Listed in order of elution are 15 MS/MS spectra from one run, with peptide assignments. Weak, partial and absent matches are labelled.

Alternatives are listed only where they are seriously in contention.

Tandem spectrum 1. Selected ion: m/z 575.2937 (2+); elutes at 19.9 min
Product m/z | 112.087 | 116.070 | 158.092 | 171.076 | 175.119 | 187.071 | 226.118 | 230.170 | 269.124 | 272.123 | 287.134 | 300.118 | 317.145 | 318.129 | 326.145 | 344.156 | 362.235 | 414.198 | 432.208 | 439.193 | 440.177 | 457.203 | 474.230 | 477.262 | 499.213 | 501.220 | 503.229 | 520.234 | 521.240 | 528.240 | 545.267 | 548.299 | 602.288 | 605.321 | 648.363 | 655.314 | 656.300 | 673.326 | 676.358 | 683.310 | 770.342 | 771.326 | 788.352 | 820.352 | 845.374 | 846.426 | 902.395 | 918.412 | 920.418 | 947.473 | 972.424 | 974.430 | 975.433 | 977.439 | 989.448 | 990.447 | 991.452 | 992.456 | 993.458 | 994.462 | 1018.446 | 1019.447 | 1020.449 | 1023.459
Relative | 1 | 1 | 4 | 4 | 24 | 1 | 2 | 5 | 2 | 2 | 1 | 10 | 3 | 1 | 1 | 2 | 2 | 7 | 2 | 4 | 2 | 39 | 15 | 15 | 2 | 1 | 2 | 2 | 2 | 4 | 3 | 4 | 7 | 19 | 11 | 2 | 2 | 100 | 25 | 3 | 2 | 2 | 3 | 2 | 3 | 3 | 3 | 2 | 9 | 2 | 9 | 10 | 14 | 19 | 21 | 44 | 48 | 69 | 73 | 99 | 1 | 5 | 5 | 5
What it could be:
  [TMTpro]-GDAGAP[Oxidation]GER (75%)
Labelled peaks:
175.119  y1
474.230  y4
545.267  y5
602.288  y6
673.326  y7
788.352  y8
362.235  b1
477.262  b2
548.299  b3
605.321  b4
676.358  b5
846.426  b7
158.092  y1-NH3
287.134  y2-NH3
344.156  y3-NH3
457.203  y4-NH3
528.240  y5-NH3
655.314  y7-H2O
656.300  y7-NH3
770.342  y8-H2O
771.326  y8-NH3
648.363  a5
300.118  P[Oxidation]GE internal
112.087  Imm-R-NH3

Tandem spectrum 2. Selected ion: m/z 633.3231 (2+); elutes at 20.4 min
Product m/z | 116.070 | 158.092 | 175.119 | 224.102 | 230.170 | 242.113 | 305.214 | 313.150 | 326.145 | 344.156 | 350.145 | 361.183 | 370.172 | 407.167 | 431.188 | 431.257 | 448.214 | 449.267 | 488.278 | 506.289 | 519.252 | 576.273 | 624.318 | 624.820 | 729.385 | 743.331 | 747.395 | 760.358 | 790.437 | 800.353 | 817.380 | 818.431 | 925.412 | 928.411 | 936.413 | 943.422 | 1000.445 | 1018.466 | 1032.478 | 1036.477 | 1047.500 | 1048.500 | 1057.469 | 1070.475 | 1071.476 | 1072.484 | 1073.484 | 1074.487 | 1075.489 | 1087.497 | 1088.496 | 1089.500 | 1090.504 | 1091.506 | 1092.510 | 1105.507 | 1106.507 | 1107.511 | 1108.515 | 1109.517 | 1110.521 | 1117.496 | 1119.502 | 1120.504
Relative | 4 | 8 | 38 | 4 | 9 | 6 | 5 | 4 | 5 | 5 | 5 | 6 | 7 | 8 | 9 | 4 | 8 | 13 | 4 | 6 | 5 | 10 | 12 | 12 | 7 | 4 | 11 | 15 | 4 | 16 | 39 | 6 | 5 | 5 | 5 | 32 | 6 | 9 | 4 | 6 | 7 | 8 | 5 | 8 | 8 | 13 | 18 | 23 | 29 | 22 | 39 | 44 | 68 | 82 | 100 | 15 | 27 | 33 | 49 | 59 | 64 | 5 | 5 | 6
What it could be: unidentified

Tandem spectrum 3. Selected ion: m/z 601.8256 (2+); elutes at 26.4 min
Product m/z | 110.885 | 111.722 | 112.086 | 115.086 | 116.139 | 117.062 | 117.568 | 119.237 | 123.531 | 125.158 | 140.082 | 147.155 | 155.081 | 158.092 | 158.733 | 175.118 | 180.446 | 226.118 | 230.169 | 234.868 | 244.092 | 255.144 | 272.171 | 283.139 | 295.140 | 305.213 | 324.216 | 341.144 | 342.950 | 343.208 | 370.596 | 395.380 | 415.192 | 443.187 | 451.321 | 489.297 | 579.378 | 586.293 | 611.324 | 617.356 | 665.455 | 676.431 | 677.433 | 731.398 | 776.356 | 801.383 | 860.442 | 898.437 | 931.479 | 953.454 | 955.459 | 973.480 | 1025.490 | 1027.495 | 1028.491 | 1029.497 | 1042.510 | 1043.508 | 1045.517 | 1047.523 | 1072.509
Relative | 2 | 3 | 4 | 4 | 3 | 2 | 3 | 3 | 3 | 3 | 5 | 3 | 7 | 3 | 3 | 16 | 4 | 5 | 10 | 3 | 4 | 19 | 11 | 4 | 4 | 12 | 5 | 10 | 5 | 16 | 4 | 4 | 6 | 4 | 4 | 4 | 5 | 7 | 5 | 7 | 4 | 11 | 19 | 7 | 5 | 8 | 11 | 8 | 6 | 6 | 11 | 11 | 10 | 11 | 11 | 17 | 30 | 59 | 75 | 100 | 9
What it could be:
  [TMTpro]-PSQGGEAPR (99%)
Labelled peaks:
175.118  y1
272.171  y2
343.208  y3
586.293  y6
801.383  y8
489.297  b2
617.356  b3
731.398  b5
860.442  b6
931.479  b7
158.092  y1-NH3
255.144  y2-NH3
112.086  Imm-R-NH3
305.213  intact tag

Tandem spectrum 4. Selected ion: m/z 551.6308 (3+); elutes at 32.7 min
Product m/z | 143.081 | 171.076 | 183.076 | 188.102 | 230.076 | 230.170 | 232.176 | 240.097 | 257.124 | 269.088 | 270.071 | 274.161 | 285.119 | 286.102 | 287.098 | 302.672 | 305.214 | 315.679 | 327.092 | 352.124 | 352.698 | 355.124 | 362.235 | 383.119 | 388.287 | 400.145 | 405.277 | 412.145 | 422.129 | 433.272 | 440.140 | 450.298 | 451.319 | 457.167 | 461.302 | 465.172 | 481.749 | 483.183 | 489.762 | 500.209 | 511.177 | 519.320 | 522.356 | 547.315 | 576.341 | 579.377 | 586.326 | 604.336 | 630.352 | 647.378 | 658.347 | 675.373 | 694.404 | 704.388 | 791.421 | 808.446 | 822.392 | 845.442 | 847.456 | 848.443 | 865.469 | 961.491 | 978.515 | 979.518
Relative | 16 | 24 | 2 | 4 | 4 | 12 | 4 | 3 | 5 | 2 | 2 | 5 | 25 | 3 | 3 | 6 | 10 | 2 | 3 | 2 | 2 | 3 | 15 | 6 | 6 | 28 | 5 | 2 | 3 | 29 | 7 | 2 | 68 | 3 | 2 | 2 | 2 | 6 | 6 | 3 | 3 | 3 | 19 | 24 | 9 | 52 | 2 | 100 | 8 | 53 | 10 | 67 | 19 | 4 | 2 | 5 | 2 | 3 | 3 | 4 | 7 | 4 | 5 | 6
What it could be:
  [TMTpro]-GANGAP[Oxidation]GNDGAK[TMTpro] (90%)
Labelled peaks:
451.319  y1
522.356  y2
579.377  y3
694.404  y4
808.446  y5
865.469  y6
978.515  y7
489.762  y7 2+
362.235  b1
433.272  b2
547.315  b3
604.336  b4
675.373  b5
845.442  b7
791.421  y5-NH3
847.456  y6-H2O
848.443  y6-NH3
961.491  y7-NH3
586.326  b4-H2O
658.347  b5-NH3
405.277  a2
519.320  a3
576.341  a4
647.378  a5
143.081  P[Oxidation]G-CO internal
171.076  P[Oxidation]G internal
230.076  ND internal
285.119  P[Oxidation]GN internal
287.098  GND internal
400.145  P[Oxidation]GND internal
457.167  P[Oxidation]GNDG internal
305.214  intact tag
979.518  y7 iso1

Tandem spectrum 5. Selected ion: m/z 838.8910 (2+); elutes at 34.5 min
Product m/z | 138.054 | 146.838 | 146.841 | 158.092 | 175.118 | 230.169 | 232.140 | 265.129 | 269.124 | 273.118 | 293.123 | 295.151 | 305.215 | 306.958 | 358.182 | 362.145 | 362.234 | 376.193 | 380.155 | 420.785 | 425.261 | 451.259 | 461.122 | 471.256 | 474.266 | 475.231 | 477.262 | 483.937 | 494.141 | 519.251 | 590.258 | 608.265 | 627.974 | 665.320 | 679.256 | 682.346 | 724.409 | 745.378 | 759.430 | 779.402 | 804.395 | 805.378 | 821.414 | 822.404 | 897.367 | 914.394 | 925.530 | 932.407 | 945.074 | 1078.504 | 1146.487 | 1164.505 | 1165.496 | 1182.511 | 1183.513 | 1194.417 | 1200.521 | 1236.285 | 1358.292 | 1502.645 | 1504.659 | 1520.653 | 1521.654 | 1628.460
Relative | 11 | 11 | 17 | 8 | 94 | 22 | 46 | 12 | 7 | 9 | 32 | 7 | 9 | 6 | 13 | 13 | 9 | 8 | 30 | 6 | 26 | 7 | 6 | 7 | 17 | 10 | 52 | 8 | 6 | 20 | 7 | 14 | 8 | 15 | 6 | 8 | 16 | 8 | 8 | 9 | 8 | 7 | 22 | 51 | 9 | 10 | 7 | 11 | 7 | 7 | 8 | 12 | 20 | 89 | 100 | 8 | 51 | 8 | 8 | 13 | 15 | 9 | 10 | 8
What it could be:
  [TMTpro]-GDPGNP[Oxidation]GQDSQER (35%)
Labelled peaks:
175.118  y1
519.251  y4
932.407  y8
1200.521  y11
362.234  b1
477.262  b2
745.378  b5
158.092  y1-NH3
914.394  y8-H2O
1182.511  y11-H2O
269.124  PGN internal
305.215  intact tag
1183.513  y11-H2O iso1

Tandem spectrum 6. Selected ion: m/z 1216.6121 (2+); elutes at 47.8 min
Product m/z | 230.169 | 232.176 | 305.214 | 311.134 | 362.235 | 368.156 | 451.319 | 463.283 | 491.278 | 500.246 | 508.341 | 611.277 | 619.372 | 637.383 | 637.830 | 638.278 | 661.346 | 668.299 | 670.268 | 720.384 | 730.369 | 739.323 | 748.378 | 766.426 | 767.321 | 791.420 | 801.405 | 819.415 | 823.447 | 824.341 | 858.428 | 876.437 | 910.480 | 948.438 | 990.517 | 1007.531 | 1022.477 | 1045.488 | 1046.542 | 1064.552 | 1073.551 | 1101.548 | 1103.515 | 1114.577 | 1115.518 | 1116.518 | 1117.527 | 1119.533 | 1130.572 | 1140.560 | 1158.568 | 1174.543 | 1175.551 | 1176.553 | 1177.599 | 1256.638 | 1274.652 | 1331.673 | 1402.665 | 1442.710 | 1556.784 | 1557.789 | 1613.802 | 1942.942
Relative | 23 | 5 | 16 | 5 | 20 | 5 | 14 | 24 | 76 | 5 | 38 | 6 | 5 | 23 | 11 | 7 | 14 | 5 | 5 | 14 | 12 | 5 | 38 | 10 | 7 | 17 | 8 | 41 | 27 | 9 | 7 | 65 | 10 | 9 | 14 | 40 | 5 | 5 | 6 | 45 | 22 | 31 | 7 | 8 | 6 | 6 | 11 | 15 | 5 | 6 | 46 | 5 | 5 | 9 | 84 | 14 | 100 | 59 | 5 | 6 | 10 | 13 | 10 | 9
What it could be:
  [TMTpro]-GEP[Oxidation]GSAGPQGPP[Oxidation]GPSGEEGK[TMTpro] (75%)
Labelled peaks:
451.319  y1
508.341  y2
637.383  y3
766.426  y4
823.447  y5
910.480  y6
1007.531  y7
1064.552  y8
1177.599  y9
1274.652  y10
637.830  y10 2+
1331.673  y11
730.369  y12 2+
1556.784  y13
1613.802  y14
362.235  b1
491.278  b2
661.346  b4
748.378  b5
819.415  b6
876.437  b7
1101.548  b9
1158.568  b10
619.372  y3-H2O
1046.542  y8-H2O
1256.638  y10-H2O
1442.710  y12-NH3
801.405  b6-H2O
858.428  b7-H2O
1140.560  b10-H2O
463.283  a2
720.384  a5
791.420  a6
1073.551  a9
1130.572  a10
305.214  intact tag
1557.789  y13 iso1

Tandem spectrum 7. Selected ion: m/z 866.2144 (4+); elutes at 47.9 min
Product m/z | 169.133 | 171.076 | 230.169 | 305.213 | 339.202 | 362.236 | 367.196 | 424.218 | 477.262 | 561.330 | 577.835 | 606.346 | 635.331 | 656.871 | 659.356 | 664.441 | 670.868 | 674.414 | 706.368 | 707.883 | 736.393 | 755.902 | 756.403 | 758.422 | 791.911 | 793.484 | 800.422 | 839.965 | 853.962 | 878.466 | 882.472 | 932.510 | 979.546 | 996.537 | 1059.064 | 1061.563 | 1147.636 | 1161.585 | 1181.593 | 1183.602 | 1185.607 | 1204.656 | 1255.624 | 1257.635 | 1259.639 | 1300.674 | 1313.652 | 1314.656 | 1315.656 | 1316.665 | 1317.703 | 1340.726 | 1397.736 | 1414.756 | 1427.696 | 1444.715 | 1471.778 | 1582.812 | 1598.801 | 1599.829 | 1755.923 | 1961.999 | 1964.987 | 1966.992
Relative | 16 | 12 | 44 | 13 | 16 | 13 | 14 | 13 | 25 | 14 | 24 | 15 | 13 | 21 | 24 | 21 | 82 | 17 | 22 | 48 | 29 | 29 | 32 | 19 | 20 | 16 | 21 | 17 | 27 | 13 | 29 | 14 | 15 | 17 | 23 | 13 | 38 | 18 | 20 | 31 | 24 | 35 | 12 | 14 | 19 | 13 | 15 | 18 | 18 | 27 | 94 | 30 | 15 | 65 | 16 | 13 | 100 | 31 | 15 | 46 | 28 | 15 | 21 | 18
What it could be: unidentified

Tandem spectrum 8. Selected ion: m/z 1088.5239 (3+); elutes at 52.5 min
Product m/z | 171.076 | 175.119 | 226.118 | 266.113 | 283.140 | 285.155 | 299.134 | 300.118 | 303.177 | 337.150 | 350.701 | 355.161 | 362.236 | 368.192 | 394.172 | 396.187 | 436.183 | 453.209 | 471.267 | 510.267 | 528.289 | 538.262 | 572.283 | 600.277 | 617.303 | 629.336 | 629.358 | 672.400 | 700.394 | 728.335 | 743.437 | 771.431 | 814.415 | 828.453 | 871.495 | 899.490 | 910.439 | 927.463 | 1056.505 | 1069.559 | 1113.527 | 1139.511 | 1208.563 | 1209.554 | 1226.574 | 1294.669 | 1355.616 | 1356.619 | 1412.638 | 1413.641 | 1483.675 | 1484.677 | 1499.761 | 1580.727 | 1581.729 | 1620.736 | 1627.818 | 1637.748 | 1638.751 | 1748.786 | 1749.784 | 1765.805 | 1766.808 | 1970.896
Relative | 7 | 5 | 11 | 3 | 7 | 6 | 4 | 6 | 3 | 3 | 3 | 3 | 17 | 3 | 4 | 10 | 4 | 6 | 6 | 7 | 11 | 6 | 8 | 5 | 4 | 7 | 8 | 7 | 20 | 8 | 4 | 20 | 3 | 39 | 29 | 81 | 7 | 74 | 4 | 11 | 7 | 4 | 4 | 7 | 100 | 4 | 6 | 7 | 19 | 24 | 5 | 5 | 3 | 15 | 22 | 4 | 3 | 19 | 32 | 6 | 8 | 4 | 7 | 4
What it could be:
  [TMTpro]-GPP[Oxidation]GAAGAP[Oxidation]GPQGFQGPAGEP[Oxidation]GEP[Oxidation]GQTGPAGAR (70%)
Labelled peaks:
175.119  y1
303.177  y3
471.267  y5
528.289  y6
629.336  y7
814.415  y9
927.463  y10
1056.505  y11
1113.527  y12
1226.574  y13
1355.616  y14
1412.638  y15
1483.675  y16
1580.727  y17
1637.748  y18
1765.805  y19
362.236  b1
629.358  b4
700.394  b5
771.431  b6
828.453  b7
899.490  b8
1069.559  b10
1294.669  b12
910.439  y10-NH3
1208.563  y13-H2O
1209.554  y13-NH3
1620.736  y18-NH3
1748.786  y19-NH3
672.400  a5
743.437  a6
871.495  a8
171.076  P[Oxidation]G internal
226.118  PQ internal
283.140  GPQ internal
299.134  P[Oxidation]GQ internal
300.118  GEP[Oxidation] internal
355.161  PAGE internal
396.187  P[Oxidation]GPQ internal
453.209  P[Oxidation]GPQG internal
600.277  P[Oxidation]GPQGF internal
1356.619  y14 iso1
1413.641  y15 iso1
1484.677  y16 iso1
1581.729  y17 iso1
1638.751  y18 iso1
1749.784  y19-NH3 iso1
1766.808  y19 iso1

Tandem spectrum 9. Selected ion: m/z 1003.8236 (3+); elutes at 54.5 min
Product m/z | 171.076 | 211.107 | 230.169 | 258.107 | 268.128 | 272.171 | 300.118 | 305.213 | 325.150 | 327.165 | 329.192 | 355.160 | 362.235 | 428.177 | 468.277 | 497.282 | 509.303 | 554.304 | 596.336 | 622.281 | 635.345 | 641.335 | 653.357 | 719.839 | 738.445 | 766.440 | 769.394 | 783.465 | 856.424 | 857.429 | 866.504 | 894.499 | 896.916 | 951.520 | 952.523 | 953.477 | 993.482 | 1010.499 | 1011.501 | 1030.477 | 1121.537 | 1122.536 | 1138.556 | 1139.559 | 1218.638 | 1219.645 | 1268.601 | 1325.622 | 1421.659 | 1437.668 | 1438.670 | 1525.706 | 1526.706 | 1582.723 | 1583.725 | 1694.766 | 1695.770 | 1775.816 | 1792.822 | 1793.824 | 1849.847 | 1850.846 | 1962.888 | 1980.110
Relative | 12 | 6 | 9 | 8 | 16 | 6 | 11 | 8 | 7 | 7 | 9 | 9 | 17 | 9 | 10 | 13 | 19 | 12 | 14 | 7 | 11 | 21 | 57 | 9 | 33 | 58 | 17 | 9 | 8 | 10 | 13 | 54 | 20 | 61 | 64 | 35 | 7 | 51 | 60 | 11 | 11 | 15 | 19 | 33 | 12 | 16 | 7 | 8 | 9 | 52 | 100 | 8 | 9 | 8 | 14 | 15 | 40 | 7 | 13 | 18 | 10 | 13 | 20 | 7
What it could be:
  [TMTpro]-GFSGLQGPP[Oxidation]GPP[Oxidation]GSP[Oxidation]GEQGPSGASGPAGPR (65%)
Labelled peaks:
272.171  y2
329.192  y3
497.282  y5
554.304  y6
641.335  y7
769.394  y9
856.424  y10
953.477  y11
1010.499  y12
1138.556  y13
1437.668  y16
1694.766  y19
362.235  b1
509.303  b2
596.336  b3
653.357  b4
766.440  b5
894.499  b6
951.520  b7
1218.638  b10
1121.537  y13-NH3
635.345  b4-H2O
738.445  a5
866.504  a6
171.076  P[Oxidation]G internal
211.107  PP[Oxidation] internal
258.107  EQ internal
268.128  GPP[Oxidation] internal
300.118  P[Oxidation]GE internal
325.150  GPP[Oxidation]G internal
355.160  PP[Oxidation]GS internal
428.177  P[Oxidation]GEQ internal
305.213  intact tag
952.523  b7 iso1
1011.501  y12 iso1
1122.536  y13-NH3 iso1
1219.645  b10 iso1

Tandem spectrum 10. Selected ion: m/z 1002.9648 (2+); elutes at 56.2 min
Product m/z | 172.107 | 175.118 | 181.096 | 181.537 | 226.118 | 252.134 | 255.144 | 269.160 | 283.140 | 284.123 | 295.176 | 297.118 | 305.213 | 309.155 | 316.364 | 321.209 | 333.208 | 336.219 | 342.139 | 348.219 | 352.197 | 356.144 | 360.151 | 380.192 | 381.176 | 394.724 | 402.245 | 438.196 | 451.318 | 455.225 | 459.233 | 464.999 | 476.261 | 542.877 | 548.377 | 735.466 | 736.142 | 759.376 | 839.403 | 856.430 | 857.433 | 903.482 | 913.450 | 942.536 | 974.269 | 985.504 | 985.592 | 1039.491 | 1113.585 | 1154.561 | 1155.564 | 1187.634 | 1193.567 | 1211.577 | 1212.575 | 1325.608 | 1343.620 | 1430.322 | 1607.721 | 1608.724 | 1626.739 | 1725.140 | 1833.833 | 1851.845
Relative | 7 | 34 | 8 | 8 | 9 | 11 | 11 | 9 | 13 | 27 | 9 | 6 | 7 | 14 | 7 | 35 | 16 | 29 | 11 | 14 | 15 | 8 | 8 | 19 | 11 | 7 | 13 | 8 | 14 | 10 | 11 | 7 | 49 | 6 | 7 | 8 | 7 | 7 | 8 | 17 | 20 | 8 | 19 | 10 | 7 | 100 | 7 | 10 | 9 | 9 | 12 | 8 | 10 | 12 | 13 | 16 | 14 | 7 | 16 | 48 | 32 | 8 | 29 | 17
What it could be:
  GPPGAPGEMGP[Oxidation]QGPPGEPGFR (99%)
Labelled peaks:
175.118  y1
476.261  y4
759.376  y7
856.430  y8
913.450  y9
1154.561  y11
1211.577  y12
252.134  b3
309.155  b4
380.192  b5
839.403  y8-NH3
1193.567  y12-H2O
1607.721  y16-H2O
1833.833  y19-NH3
459.233  b6-H2O
352.197  a5
226.118  PGA internal
283.140  QGP internal
284.123  PGE internal
381.176  PPGE internal
438.196  PGEPG internal
1155.564  y11 iso1
1212.575  y12 iso1

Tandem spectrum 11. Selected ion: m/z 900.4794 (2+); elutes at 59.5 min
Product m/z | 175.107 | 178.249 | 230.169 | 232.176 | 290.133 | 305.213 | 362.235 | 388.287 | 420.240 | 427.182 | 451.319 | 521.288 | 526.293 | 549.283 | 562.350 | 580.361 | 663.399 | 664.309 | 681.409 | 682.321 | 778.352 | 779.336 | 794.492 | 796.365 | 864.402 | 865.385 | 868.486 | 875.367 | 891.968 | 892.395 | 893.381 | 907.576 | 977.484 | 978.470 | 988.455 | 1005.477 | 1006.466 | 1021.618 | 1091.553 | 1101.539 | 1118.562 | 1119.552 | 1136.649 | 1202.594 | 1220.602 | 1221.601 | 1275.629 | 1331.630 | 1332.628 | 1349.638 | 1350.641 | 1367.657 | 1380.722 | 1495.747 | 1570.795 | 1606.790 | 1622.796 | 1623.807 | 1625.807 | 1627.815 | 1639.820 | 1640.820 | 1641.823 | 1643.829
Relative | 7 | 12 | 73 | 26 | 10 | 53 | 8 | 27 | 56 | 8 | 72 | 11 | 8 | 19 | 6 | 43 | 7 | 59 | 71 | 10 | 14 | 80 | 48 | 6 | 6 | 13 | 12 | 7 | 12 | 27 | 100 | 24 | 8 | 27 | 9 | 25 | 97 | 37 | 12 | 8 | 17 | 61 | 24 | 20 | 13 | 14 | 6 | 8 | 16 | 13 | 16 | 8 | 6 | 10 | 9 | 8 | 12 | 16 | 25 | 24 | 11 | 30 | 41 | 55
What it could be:
  [TMTpro]-DEDN[Deamidated]NLLTEK[TMTpro] (95%)
  [TMTpro]-DEDNN[Deamidated]LLTEK[TMTpro] (5%)
The site of the modification is ambiguous.
Labelled peaks (first sequence):
451.319  y1
580.361  y2
681.409  y3
794.492  y4
907.576  y5
1021.618  y6
1136.649  y7
1380.722  y9
420.240  b1
549.283  b2
664.309  b3
779.336  b4
893.381  b5
1006.466  b6
1119.552  b7
1220.602  b8
1349.638  b9
562.350  y2-H2O
663.399  y3-H2O
875.367  b5-H2O
988.455  b6-H2O
1101.539  b7-H2O
1202.594  b8-H2O
1331.630  b9-H2O
521.288  a2
865.385  a5
978.470  a6
1091.553  a7
891.968  prec-NH3 2+
305.213  intact tag
1221.601  b8 iso1
1350.641  b9 iso1

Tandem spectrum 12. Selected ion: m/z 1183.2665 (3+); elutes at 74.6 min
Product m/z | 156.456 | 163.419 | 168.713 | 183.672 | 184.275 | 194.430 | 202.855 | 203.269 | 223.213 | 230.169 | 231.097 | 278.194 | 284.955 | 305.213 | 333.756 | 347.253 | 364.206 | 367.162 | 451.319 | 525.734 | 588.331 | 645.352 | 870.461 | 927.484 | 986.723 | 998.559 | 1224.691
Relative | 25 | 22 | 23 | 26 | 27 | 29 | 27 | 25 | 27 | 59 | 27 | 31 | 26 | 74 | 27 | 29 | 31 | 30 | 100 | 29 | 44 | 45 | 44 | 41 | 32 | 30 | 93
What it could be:
  [TMTpro]-GPEGPQGPP[Oxidation]GHQGPPGPDEC[Carbamidomethyl]EILDIIMK[TMTpro] via the M+1 peak (25%)
  [TMTpro]-GPEGPQGPPGHQGPP[Oxidation]GPDEC[Carbamidomethyl]EILDIIMK[TMTpro] via the M+1 peak (25%)
The site of the modification is ambiguous.
Labelled peaks (first sequence):
451.319  y1
588.331  b3
645.352  b4
870.461  b6
927.484  b7
367.162  PGPD internal
305.213  intact tag

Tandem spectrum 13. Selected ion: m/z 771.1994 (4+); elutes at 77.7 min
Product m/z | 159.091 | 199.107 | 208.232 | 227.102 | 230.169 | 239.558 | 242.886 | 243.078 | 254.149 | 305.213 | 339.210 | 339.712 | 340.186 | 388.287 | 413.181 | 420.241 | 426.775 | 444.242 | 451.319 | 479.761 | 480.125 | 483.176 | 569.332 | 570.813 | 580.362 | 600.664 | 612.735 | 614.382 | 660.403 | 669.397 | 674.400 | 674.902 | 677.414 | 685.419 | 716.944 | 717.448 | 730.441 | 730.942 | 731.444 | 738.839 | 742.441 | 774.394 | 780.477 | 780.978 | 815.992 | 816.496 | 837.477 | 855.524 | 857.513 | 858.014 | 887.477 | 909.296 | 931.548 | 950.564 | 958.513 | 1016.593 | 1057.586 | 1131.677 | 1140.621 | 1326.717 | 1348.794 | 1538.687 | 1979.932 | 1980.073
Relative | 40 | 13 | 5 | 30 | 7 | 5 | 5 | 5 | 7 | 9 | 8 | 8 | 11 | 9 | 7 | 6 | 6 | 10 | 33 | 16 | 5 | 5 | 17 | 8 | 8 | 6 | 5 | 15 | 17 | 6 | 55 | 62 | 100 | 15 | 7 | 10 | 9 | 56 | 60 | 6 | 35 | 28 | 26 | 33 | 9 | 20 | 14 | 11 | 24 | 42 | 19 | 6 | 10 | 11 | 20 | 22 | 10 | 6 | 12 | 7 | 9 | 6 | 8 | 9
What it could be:
  [TMTpro]-DK[TMTpro]PMGPLLVATFWPELPEK[TMTpro] via the M+1 peak (99%)
Labelled peaks:
451.319  y1
580.362  y2
677.414  y3
339.210  y3 2+
1016.593  y6
420.241  b1
426.775  b2 2+
569.332  b5 2+
674.400  b7 2+
730.942  b8 2+
780.477  b9 2+
815.992  b10 2+
1057.586  y16-H2O 2+
857.513  b11-H2O 2+
931.548  b12-NH3 2+
199.107  PE-CO internal
227.102  PE internal
340.186  PEL internal
413.181  WPE internal
159.091  Imm-W
305.213  intact tag
339.712  y3 2+ iso1
674.902  b7 2+ iso1
731.444  b8 2+ iso1
780.978  b9 2+ iso1
816.496  b10 2+ iso1
858.014  b11-H2O 2+ iso1

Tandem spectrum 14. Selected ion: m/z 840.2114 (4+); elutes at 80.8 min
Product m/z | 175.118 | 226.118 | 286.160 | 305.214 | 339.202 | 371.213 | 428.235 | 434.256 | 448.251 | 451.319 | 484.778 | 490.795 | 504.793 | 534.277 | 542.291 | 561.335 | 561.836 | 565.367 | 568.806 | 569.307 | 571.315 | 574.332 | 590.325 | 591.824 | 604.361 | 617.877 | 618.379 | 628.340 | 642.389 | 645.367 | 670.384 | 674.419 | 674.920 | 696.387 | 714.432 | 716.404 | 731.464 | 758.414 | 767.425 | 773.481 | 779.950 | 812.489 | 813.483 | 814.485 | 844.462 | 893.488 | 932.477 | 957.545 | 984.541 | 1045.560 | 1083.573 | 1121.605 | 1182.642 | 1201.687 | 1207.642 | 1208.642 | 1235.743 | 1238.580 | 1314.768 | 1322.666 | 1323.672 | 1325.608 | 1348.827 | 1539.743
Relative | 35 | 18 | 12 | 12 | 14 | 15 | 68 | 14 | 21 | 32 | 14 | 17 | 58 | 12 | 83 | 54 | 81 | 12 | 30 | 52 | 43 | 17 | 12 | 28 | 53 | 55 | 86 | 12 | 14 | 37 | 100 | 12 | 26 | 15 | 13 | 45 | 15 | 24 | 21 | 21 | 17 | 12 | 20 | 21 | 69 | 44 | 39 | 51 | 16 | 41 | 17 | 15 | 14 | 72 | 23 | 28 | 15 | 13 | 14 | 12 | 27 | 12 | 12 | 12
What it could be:
  [TMTpro]-EHVPQLLLLLTAGQSEDSYLQAANALTR via the M+2 peak (99%)
Labelled peaks:
175.118  y1
574.332  y5
645.367  y6
716.404  y7
844.462  y8
957.545  y9
1207.642  y11
1322.666  y12
434.256  b1
571.315  b2
286.160  b2 2+
670.384  b3
448.251  b5 2+
504.793  b6 2+
561.335  b7 2+
617.877  b8 2+
674.419  b9 2+
628.340  y6-NH3
642.389  a3
339.202  PQL internal
565.367  PQLLL internal
305.214  intact tag
561.836  b7 2+ iso1
618.379  b8 2+ iso1
674.920  b9 2+ iso1
1208.642  y11 iso1
1323.672  y12 iso1

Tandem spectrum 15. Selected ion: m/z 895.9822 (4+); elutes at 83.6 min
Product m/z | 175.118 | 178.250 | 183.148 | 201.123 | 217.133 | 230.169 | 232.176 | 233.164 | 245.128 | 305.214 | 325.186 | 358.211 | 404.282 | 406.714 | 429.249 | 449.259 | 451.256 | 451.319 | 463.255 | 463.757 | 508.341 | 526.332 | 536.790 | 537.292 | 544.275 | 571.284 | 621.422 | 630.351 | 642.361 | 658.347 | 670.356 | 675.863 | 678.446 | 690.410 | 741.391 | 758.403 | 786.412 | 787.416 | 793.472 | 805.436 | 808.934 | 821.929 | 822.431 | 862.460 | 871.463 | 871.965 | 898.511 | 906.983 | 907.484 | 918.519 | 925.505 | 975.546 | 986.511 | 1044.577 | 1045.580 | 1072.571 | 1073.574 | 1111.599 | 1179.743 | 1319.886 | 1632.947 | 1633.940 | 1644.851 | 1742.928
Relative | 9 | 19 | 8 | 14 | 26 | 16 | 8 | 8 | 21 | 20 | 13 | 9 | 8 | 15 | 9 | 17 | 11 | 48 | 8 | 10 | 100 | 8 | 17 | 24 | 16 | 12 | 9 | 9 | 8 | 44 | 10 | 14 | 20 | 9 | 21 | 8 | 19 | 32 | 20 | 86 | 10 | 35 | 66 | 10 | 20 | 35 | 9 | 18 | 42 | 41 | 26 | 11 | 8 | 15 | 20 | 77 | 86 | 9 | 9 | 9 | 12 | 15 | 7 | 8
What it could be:
  [TMTpro]-ESHPGLFPPTFGAVAPFLADLDTTDGLGK[TMTpro] via the M+2 peak (90%)
Labelled peaks:
451.319  y1
508.341  y2
621.422  y3
678.446  y4
793.472  y5
658.347  b3
406.714  b5 2+
925.505  b6
463.255  b6 2+
1072.571  b7
536.790  b7 2+
786.412  b12 2+
821.929  b13 2+
871.463  b14 2+
906.983  b15 2+
862.460  b14-H2O 2+
630.351  a3
1044.577  a7
358.211  LFP internal
429.249  APFL internal
544.275  PFLAD internal
571.284  PPTFGA internal
305.214  intact tag
463.757  b6 2+ iso1
537.292  b7 2+ iso1
822.431  b13 2+ iso1
871.965  b14 2+ iso1
907.484  b15 2+ iso1
1045.580  a7 iso1
1073.574  b7 iso1

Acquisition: Sample from Homo sapiens. The study asks whether the natural product sanglifehrin A, which targets the collagen chaperone cyclophilin B, reduces collagen secretion by activated myofibroblasts. The secreted proteins of TGF-beta1-stimulated IMR-90 lung fibroblasts, with and without sanglifehrin A, were profiled by TMT-labelled quantitative proteomics. Each run holds a fraction of one multiplexed pool. Conditioned medium (secretome) of IMR-90 fibroblasts; trypsin digestion, TMT labelling, pooling and fractionation; LC-MS/MS on an Orbitrap Fusion Lumos. The protease here was trypsin.